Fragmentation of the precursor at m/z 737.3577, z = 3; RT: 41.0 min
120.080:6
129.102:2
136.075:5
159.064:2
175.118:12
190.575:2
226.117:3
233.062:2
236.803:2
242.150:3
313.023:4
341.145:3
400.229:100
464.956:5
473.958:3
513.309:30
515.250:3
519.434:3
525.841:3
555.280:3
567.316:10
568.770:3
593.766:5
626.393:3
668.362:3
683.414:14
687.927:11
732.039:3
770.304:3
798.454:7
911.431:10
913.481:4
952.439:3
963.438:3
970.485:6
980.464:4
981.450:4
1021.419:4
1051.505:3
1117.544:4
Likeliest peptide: LPENLTN(deam)GASAGNGDDGLIPQR [0.98]
Modifications: deamidation on N7
Molecular formula: C91H148N28O36
Calculated mass: 2209.0611 Da
Intensity explained: 71%
Cleavages seen: 11 of 21
Measured neutral mass: 2209.051 Da
Residues the ladder does not order: L1-L5, N7-A9, S10-N13, P20-Q21
Identified fragments: [(175.118, "y1"), (400.229, "y3"), (513.309, "y4"), (626.393, "y5"), (683.414, "y6"), (798.454, "y7"), (913.481, "y8"), (970.485, "y9"), (567.316, "b5"), (668.362, "b6"), (911.431, "b9"), (980.464, "b10-H2O"), (981.450, "b10-NH3"), (1051.505, "b11-H2O"), (226.117, "int(PQ)"), (341.145, "int(PEN)")]

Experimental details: The sample originates from Homo sapiens. Note that fragmentation was by HCD.